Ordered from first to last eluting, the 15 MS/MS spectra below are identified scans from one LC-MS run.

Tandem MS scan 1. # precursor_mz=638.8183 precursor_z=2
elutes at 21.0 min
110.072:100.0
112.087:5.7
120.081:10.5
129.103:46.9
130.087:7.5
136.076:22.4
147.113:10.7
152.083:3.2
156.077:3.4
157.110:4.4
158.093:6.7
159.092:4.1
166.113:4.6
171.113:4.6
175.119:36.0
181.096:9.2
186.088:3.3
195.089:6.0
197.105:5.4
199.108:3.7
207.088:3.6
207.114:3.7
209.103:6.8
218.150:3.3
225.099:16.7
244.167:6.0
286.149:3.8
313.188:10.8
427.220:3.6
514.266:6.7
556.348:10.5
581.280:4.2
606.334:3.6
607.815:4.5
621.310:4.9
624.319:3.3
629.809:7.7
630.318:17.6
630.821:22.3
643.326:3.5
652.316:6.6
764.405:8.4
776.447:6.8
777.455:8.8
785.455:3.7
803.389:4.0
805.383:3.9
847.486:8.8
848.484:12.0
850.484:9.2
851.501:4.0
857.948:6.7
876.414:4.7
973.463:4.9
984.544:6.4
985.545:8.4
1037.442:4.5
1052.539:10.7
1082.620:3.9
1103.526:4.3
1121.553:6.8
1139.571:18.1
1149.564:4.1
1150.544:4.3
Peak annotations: 175.119: y1, 850.484: y7, 1052.539: y9, 1139.571: y10, 225.099: b2, 157.110: y1-H2O, 158.093: y1-NH3, 286.149: y2-NH3, 1121.553: y10-H2O, 207.088: b2-H2O, 197.105: a2, 629.809: parent-H2O++, 171.113: LG internal, 186.088: GQ internal, 110.072: imm(H), 112.087: imm(R-NH3), 136.076: imm(Y)
Ranking: {"HSSDTLYLGQR": "90%"}
Mods: none; Precursor mass error: +1.0 ppm

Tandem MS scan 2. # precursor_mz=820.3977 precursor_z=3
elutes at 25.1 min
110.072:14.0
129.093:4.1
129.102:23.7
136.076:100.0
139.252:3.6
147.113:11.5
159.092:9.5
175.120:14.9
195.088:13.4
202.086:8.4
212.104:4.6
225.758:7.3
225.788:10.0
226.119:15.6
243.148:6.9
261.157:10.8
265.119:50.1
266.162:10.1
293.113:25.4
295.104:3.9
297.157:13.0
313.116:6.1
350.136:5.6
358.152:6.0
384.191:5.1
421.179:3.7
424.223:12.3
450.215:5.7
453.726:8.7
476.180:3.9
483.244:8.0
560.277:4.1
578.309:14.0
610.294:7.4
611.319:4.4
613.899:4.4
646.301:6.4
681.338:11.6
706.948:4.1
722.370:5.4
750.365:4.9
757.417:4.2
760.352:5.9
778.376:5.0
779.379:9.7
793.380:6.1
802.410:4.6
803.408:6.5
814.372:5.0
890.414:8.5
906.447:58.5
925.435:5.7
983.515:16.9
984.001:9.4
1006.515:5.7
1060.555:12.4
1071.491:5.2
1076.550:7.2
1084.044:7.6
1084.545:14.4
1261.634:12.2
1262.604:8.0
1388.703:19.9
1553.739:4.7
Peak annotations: 147.113: y1, 261.157: y2, 424.223: y3, 610.294: y4, 681.338: y5, 906.447: y7, 453.726: y7++, 1076.550: y9, 1388.703: y12, 983.515: y18++, 1084.044: y21++, 293.113: b2, 350.136: b3, 1071.491: b11, 1553.739: b16, 925.435: b19++, 129.102: y1-H2O, 243.148: y2-H2O, 476.180: b5-H2O, 265.119: a2, 212.104: PN internal, 226.119: PQ internal, 266.162: HK internal, 297.157: PQA internal, 384.191: PNTA internal, 578.309: PAGSHK internal, 646.301: PQAWY internal, 110.072: imm(H), 136.076: imm(Y), 159.092: imm(W), 1084.545: y21++ isotope
Ranking: {"YEGGSPAGSHKPNTAVPQAWYNK": "99%"}
Mods: none; Precursor mass error: +1.9 ppm

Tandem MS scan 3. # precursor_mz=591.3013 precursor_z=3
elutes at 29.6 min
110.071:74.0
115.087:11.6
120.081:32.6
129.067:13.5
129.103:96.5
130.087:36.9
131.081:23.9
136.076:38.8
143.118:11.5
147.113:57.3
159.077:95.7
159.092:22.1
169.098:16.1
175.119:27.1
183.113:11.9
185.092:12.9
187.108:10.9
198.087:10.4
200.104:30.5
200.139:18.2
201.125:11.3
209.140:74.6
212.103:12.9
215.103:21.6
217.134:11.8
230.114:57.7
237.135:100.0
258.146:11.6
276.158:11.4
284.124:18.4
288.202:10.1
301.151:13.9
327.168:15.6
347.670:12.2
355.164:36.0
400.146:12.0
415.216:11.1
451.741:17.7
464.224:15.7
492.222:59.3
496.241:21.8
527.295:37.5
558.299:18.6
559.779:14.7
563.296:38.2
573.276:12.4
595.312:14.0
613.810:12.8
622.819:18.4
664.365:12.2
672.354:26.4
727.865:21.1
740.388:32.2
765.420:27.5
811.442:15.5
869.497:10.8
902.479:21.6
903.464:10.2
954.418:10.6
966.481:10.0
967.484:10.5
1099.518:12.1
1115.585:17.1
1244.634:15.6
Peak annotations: 147.113: y1, 276.158: y2, 496.241: y4, 595.312: y5, 765.420: y7, 902.479: y8, 451.741: y8++, 1115.585: y11, 558.299: y11++, 1244.634: y12, 622.819: y12++, 672.354: y13++, 159.077: b2, 230.114: b3, 301.151: b4, 129.103: y1-H2O, 130.087: y1-NH3, 258.146: y2-H2O, 613.810: y12-H2O++, 727.865: y14-NH3++, 212.103: b3-H2O, 131.081: a2, 129.067: GA internal, 200.104: AQ internal, 209.140: VH-CO internal, 237.135: VH internal, 110.071: imm(H), 136.076: imm(Y)
Ranking: {"TGAAQVEGGVHGLVGYEK": "99%"}
Mods: none; Precursor mass error: -4.5 ppm

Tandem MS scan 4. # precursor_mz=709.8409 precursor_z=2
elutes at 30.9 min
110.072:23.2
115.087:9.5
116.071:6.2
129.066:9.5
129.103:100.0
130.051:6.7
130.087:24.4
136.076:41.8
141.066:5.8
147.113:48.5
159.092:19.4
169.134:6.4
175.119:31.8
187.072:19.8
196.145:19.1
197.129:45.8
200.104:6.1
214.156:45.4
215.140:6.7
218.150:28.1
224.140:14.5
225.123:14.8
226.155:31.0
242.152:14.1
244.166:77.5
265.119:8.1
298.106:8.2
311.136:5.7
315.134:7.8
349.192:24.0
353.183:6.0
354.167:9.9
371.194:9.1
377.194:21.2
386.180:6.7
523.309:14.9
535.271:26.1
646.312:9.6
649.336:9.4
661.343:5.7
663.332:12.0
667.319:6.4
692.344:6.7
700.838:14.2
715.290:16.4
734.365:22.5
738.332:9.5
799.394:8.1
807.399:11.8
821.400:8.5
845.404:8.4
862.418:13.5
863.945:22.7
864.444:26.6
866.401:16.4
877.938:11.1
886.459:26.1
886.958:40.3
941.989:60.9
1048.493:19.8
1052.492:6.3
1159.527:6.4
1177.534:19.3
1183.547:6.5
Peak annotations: 147.113: y1, 218.150: y2, 349.192: y3, 535.271: y4, 663.332: y5, 734.365: y6, 1048.493: y9, 1177.534: y10, 242.152: b2, 371.194: b3, 129.103: y1-H2O, 130.087: y1-NH3, 845.404: y7-NH3, 1159.527: y10-H2O, 224.140: b2-H2O, 225.123: b2-NH3, 353.183: b3-H2O, 354.167: b3-NH3, 866.401: b8-H2O, 1052.492: b9-H2O, 214.156: a2, 700.838: parent-H2O++, 159.092: imm(W)
Ranking: {"QLEGEQAQWMAK": "99%"}
Mods: none; Precursor mass error: +0.9 ppm

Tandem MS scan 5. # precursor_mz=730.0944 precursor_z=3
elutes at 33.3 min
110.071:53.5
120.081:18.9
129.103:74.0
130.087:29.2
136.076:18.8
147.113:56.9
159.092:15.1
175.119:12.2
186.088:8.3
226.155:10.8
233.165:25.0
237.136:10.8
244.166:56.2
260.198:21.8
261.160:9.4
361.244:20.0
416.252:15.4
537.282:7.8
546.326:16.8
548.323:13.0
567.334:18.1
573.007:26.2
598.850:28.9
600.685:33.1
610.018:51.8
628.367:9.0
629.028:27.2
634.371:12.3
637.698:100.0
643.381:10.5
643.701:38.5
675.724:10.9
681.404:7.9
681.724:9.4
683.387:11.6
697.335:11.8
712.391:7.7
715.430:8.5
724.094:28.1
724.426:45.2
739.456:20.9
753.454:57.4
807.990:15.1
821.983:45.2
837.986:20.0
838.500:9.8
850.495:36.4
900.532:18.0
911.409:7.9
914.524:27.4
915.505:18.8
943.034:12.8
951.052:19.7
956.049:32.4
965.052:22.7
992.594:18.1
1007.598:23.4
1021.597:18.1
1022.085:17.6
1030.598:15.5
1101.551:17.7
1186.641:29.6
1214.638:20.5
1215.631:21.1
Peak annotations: 147.113: y1, 260.198: y2, 361.244: y3, 546.326: y5, 683.387: y6, 992.594: y9, 837.986: y16++, 643.381: y18+++, 261.160: b2, 598.850: b11++, 753.454: b14++, 821.983: b15++, 850.495: b16++, 914.524: b17++, 965.052: b18++, 1021.597: b19++, 129.103: y1-H2O, 130.087: y1-NH3, 956.049: b18-H2O++, 233.165: a2, 724.094: parent-H2O+++, 724.426: parent-NH3+++, 186.088: GQ internal, 237.136: VH internal, 110.071: imm(H), 120.081: imm(F)
Ranking: {"IFPRPTAGSLRPIVHGQTLK": "90%"}
Mods: none; Precursor mass error: -1.2 ppm

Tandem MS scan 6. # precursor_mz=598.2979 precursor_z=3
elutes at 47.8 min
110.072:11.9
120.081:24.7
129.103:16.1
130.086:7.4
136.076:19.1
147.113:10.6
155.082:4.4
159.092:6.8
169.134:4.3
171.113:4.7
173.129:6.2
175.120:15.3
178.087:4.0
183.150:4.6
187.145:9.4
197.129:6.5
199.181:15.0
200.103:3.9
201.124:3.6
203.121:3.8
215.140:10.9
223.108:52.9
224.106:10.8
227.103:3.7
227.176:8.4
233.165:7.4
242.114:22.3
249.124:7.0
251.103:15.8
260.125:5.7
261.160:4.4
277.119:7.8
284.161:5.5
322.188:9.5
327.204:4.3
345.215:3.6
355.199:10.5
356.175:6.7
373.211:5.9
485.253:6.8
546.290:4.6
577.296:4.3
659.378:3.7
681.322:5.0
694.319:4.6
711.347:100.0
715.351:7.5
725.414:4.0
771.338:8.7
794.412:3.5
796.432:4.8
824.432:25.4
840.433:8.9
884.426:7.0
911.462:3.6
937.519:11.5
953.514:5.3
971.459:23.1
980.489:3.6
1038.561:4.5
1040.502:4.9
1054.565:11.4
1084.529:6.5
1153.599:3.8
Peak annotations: 147.113: y1, 546.290: y5, 659.378: y6, 796.432: y7, 911.462: y8, 1040.502: y9, 1153.599: y10, 577.296: y10++, 715.351: y12++, 251.103: b2, 129.103: y1-H2O, 130.086: y1-NH3, 223.108: a2, 322.188: HLA internal, 110.072: imm(H), 120.081: imm(F), 136.076: imm(Y)
Ranking: {"SYIFELEDHLAEAQK": "99%"}
Mods: none; Precursor mass error: +2.2 ppm

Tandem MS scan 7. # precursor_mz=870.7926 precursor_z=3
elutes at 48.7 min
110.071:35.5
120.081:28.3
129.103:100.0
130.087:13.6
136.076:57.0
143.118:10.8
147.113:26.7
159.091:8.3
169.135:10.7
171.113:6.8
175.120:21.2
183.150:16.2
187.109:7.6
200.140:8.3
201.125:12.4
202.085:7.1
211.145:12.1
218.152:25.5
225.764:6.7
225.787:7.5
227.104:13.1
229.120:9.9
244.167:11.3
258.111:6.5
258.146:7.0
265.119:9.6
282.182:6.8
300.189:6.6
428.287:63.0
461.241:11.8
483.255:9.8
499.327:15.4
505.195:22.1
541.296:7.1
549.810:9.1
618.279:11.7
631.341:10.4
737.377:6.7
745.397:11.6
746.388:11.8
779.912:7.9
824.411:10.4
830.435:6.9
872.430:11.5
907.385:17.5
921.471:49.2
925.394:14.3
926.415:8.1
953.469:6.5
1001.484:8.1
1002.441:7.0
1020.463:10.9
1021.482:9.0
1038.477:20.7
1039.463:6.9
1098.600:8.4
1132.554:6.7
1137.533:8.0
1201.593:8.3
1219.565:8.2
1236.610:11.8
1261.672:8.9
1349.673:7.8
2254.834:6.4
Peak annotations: 147.113: y1, 737.377: y6, 824.411: y7, 921.471: y8, 461.241: y8++, 1236.610: y11, 1349.673: y12, 1098.600: b9, 549.810: b9++, 1261.672: b10, 631.341: b10++, 745.397: b12++, 129.103: y1-H2O, 130.087: y1-NH3, 258.146: y2-H2O, 1219.565: y11-NH3, 541.296: b9-NH3++, 779.912: b13-H2O++, 483.255: PSANL internal, 120.081: imm(F), 136.076: imm(Y)
Ranking: {"KRPLQFEQAYLDSLPSANLYEK": "90%"}
Mods: none; Precursor mass error: +2.7 ppm

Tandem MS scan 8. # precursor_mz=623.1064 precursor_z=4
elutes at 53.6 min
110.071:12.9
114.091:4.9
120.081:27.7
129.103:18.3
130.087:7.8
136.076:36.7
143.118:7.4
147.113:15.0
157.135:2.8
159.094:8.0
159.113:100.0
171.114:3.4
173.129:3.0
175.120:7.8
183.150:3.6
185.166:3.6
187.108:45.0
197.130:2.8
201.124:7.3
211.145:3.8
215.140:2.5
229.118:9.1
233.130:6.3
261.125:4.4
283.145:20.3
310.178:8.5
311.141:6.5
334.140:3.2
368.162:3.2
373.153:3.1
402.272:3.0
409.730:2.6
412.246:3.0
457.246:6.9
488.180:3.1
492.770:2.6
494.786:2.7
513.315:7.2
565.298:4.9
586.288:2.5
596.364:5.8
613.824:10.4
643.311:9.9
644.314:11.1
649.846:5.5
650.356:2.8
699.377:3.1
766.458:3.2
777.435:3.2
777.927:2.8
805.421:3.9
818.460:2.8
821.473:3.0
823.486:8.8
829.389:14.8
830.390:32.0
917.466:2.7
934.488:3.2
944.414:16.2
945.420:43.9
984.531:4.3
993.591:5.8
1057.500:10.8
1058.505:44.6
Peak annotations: 147.113: y1, 402.272: y4, 766.458: y8, 823.486: y9, 412.246: y9++, 993.591: y11, 596.364: y13++, 311.141: b2, 368.162: b3, 649.846: b12++, 699.377: b13++, 777.435: b15++, 129.103: y1-H2O, 130.087: y1-NH3, 283.145: a2, 110.071: imm(H), 120.081: imm(F), 136.076: imm(Y)
Ranking: {"YFGLDKPGLHIGVVGLGGLGHVGVK": "90%"}
Mods: none; Precursor mass error: +0.4 ppm

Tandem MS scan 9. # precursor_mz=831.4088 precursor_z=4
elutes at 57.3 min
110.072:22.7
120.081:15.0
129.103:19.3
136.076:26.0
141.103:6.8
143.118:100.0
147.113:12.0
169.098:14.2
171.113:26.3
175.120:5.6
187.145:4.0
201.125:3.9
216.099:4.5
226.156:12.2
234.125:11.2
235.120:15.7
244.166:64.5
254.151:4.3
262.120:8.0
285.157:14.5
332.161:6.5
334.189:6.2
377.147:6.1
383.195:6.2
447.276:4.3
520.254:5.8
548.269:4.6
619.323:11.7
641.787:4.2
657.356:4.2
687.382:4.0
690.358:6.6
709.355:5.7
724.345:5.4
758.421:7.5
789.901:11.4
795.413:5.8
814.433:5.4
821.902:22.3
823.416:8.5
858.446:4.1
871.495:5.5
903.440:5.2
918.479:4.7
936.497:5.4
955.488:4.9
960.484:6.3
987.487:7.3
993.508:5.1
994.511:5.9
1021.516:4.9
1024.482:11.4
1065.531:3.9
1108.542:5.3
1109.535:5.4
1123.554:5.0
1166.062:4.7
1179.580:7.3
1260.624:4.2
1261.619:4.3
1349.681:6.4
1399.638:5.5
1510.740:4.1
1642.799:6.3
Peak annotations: 147.113: y1, 244.166: y2, 795.413: y7, 1024.482: y10, 1123.554: y11, 1260.624: y12, 1642.799: y16, 821.902: y16++, 548.269: y16+++, 903.440: y17++, 987.487: y19++, 171.113: b2, 285.157: b3, 993.508: b9, 1349.681: b13, 129.103: y1-H2O, 226.156: y2-H2O, 960.484: y10-CH4SO, 789.901: y16-CH4SO++, 1510.740: y29-H2O++, 1261.619: b12-NH3, 143.118: a2, 141.103: AP-CO internal, 169.098: AP internal, 234.125: NF-CO internal, 235.120: PH internal, 254.151: PGV internal, 262.120: NF internal, 332.161: PAY internal, 334.189: PHV internal, 377.147: NFD internal, 383.195: PGVE internal, 447.276: LPHV internal, 520.254: PGVEH internal, 619.323: PHVIGD internal, 110.072: imm(H), 120.081: imm(F), 136.076: imm(Y), 994.511: b9 isotope
Ranking: {"GINFDLPHVIGDAPAYPGVEHVGGDM[Oxidation]FASVPK": "90%"}
Mods: oxidation on M26; Precursor mass error: -2.0 ppm

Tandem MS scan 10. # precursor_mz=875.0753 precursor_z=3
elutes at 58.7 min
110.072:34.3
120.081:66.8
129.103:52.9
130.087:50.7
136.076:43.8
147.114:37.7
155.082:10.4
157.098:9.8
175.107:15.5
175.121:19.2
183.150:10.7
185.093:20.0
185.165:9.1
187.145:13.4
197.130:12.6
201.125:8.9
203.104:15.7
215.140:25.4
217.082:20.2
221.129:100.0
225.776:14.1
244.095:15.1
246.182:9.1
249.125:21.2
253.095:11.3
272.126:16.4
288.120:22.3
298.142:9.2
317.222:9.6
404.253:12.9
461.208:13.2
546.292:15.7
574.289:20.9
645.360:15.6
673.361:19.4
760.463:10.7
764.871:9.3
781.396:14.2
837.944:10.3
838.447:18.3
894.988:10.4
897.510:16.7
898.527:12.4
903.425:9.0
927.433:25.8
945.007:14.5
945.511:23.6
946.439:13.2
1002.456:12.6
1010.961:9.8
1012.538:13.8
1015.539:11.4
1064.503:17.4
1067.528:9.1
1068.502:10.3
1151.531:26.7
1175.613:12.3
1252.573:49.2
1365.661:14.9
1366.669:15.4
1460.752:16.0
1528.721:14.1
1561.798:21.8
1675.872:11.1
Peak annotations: 175.121: y1, 927.433: y8, 1064.503: y9, 1151.531: y10, 1252.573: y11, 1365.661: y12, 1528.721: y13, 764.871: y13++, 946.439: y16++, 1010.961: y17++, 203.104: b2, 1002.456: y17-NH3++, 185.093: b2-H2O, 272.126: b3-H2O, 175.107: a2, 288.120: SEA internal, 110.072: imm(H), 120.081: imm(F), 136.076: imm(Y), 1366.669: y12 isotope
Ranking: {"TTSEALESFEYITSHGNFGFTER": "90%"}
Mods: none; Precursor mass error: +6.3 ppm
Further peaks fit a co-eluting peptide: TFQDSGVTLLTGDLYDHGSLVSAVK, charge 3, m/z 875.11; its peaks: 147.114: y1, 246.182: y2, 249.125: b2, 317.222: y3, 404.253: y4, 760.463: y8, 1175.613: y11, 1460.752: y14, 1561.798: y15

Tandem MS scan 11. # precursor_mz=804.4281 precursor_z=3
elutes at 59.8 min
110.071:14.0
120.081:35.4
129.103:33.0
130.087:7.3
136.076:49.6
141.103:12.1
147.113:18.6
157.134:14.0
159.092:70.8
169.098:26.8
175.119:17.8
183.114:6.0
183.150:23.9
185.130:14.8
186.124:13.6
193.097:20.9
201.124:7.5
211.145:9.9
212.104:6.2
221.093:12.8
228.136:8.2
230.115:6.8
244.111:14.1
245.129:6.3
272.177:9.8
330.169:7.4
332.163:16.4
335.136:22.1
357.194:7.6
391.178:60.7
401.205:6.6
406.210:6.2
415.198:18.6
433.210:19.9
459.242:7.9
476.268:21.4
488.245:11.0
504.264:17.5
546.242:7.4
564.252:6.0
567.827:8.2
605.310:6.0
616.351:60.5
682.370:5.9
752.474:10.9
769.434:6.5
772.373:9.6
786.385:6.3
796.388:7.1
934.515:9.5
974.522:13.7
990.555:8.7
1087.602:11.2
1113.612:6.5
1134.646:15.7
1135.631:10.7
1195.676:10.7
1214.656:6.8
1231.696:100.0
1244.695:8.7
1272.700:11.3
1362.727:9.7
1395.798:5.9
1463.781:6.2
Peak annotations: 175.119: y1, 1134.646: y10, 567.827: y10++, 1231.696: y11, 616.351: y11++, 1362.727: y12, 1463.781: y13, 391.178: b3, 504.264: b4, 1214.656: y11-NH3, 476.268: a4, 141.103: PA-CO internal, 169.098: PA internal, 183.114: VT-H2O internal, 183.150: IP-CO internal, 201.124: VT internal, 211.145: IP internal, 212.104: PN internal, 244.111: GW internal, 332.163: PAY internal, 357.194: GWI internal, 433.210: PAYT internal, 564.252: PAYTM internal, 110.071: imm(H), 120.081: imm(F), 136.076: imm(Y), 159.092: imm(W)
Ranking: {"FGWIIPAYTMPPNAQHVTVLR": "90%"}
Mods: none; Precursor mass error: +0.2 ppm

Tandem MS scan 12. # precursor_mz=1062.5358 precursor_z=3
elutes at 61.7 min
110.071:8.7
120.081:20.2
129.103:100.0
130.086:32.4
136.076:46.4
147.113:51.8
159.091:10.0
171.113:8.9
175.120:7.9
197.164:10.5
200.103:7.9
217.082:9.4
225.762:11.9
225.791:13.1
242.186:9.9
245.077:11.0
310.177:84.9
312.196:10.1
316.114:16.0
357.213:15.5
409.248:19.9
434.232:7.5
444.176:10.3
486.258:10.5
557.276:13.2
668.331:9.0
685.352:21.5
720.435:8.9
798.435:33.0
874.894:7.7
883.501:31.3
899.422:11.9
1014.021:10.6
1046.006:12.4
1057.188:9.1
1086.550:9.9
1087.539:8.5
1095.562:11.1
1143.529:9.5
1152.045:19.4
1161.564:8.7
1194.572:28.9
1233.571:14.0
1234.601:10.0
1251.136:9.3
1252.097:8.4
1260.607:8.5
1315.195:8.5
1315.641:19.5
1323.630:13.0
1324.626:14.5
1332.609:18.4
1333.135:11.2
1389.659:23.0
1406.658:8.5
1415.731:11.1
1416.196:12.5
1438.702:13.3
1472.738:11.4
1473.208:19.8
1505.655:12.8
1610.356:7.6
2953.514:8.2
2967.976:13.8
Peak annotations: 147.113: y1, 310.177: y2, 409.248: y3, 312.196: y5++, 720.435: y6, 883.501: y7, 1095.562: y9, 1086.550: y17++, 1194.572: y19++, 1251.136: y20++, 242.186: b2, 357.213: b3, 486.258: b4, 685.352: b6, 798.435: b7, 1161.564: b10, 1046.006: b17++, 1152.045: b19++, 1233.571: b20++, 1332.609: b22++, 1438.702: b24++, 129.103: y1-H2O, 130.086: y1-NH3, 1406.658: y23-NH3++, 668.331: b6-NH3, 434.232: b8-H2O++, 1143.529: b19-NH3++, 1323.630: b22-H2O++, 200.103: AQ internal, 217.082: SE internal, 245.077: DE internal, 316.114: DEA internal, 444.176: DEAQ internal, 120.081: imm(F), 136.076: imm(Y), 159.091: imm(W)
Ranking: {"KLDEAQISEFVENNMWRPDYPTLVYK": "90%"}
Mods: none; Precursor mass error: +9.9 ppm

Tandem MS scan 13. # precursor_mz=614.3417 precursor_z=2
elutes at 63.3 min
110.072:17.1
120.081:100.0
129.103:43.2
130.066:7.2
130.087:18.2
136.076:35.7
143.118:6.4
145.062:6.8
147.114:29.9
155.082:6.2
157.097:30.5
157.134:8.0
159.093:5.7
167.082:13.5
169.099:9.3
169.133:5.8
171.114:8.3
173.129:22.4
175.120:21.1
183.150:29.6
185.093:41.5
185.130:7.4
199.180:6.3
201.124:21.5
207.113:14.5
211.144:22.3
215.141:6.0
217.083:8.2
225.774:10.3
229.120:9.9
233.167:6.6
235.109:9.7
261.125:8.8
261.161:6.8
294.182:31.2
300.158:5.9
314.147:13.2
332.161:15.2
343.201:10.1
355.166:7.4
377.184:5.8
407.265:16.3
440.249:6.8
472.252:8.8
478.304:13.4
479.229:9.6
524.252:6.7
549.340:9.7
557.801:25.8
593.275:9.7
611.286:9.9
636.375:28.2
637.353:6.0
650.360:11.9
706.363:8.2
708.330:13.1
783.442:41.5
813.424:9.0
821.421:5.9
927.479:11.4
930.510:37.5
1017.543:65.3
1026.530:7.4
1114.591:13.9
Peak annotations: 147.114: y1, 294.182: y2, 407.265: y3, 478.304: y4, 549.340: y5, 636.375: y6, 783.442: y7, 930.510: y8, 1017.543: y9, 1114.591: y10, 557.801: y10++, 211.144: b2, 821.421: b8, 129.103: y1-H2O, 130.087: y1-NH3, 183.150: a2, 157.097: PS-CO internal, 157.134: AL-CO internal, 167.082: PS-H2O internal, 185.093: PS internal, 185.130: AL internal, 207.113: SF-CO internal, 233.167: LF-CO internal, 235.109: SF internal, 261.161: LF internal, 332.161: PSF internal, 343.201: SAAL internal, 377.184: FSAA internal, 479.229: PSFF internal, 120.081: imm(F)
Ranking: {"LPSFFSAALFK": "99%"}
Mods: none; Precursor mass error: -0.9 ppm

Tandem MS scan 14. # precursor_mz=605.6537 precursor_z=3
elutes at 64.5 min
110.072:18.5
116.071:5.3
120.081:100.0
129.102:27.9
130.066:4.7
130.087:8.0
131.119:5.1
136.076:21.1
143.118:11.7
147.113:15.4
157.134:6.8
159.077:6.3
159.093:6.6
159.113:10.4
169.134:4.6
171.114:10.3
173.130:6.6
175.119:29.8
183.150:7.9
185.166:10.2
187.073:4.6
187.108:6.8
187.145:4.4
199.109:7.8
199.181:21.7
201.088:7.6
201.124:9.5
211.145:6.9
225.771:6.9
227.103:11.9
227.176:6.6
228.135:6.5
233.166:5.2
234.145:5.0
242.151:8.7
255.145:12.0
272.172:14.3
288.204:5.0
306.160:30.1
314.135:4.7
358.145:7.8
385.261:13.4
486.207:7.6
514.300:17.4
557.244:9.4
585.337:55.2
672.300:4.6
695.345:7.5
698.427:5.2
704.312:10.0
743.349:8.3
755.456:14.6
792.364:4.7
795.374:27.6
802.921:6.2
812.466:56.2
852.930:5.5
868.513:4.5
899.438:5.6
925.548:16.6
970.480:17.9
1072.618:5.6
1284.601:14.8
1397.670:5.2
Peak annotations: 175.119: y1, 272.172: y2, 385.261: y3, 514.300: y4, 585.337: y5, 698.427: y6, 812.466: y8, 925.548: y9, 1072.618: y10, 187.108: b2, 672.300: b6, 743.349: b7, 255.145: y2-NH3, 159.113: a2, 143.118: LG-CO internal, 171.114: LG internal, 183.150: IP-CO internal, 199.109: PE-CO internal, 201.088: AE internal, 211.145: IP internal, 227.103: PE internal, 228.135: LGG internal, 242.151: GIA internal, 314.135: SPE internal, 358.145: PEM internal, 486.207: PEMQ internal, 557.244: PEMQA internal, 704.312: PEMQAF internal, 120.081: imm(F)
Ranking: {"VSPEMQAFLGGIAEIPR": "99%"}
Mods: none; Precursor mass error: -0.2 ppm

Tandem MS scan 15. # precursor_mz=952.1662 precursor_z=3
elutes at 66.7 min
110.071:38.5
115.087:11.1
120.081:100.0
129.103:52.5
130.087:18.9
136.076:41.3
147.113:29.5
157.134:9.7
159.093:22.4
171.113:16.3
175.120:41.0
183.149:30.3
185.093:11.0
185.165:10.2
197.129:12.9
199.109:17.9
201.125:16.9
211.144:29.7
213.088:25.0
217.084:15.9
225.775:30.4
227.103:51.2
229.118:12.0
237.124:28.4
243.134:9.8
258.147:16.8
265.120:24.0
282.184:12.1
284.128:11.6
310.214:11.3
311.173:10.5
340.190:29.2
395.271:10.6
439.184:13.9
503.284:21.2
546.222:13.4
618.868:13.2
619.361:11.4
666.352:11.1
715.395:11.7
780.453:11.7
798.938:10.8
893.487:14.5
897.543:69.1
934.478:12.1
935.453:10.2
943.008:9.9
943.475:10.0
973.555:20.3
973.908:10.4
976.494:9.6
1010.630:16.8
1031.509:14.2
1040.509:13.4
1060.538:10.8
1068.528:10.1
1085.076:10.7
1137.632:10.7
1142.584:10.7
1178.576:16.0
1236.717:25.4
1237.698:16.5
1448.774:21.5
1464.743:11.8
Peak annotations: 147.113: y1, 503.284: y4, 897.543: y8, 1010.630: y9, 1236.717: y11, 618.868: y11++, 217.084: b2, 1031.509: b9, 1178.576: b10, 129.103: y1-H2O, 130.087: y1-NH3, 258.147: y2-NH3, 1137.632: y20-NH3++, 546.222: b5-H2O, 282.184: PLA internal, 340.190: PEL internal, 439.184: EPDP internal, 120.081: imm(F)
Ranking: {"SEIM[Oxidation]SKPELFVEPDPELPLALLDQK": "90%"}
Mods: oxidation on M4; Precursor mass error: +1.6 ppm

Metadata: The digesting enzyme was trypsin. Fragmentation method: HCD.